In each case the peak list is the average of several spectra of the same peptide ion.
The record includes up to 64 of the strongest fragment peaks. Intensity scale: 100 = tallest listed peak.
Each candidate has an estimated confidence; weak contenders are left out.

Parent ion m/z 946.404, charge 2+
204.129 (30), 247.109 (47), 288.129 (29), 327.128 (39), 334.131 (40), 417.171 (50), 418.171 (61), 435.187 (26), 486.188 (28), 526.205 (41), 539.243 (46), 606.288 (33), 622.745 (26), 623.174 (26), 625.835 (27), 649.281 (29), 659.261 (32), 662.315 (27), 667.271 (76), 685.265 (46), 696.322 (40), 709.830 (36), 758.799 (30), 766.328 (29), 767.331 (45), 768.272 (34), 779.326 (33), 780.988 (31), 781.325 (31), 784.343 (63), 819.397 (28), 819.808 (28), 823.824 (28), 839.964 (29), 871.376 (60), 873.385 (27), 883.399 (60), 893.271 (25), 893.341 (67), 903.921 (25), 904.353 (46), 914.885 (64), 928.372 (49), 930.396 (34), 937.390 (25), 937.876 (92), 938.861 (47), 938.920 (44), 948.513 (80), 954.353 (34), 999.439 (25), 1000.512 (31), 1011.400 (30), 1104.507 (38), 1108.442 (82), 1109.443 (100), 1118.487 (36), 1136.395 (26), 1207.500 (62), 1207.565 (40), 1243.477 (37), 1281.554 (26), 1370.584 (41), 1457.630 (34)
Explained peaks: 649.28 y5; 893.34 y7; 1108.44 y9; 1207.50 y10; 1370.58 y11; 1457.63 y12; 247.11 b2; 334.13 b3; 435.19 b4; 685.27 b6; 784.34 b7; 871.38 b8; 999.44 b9; 1243.48 b11; 417.17 b4-H2O; 667.27 b6-H2O; 766.33 b7-H2O; 937.39 precursor-H2O^2; 937.88 precursor-NH3^2; 1109.44 y9 13C
Best candidate: M[Oxidation]VSTSYVSQDEDNSWK
Assignment confidence: 99%
Elemental formula: C79H118N20O32S
Intensity explained: 39%
Order not shown by the fragments: M1-V2, D10-E11, D12-K16

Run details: The sample originates from Zea mays. The fragmentation method was CID.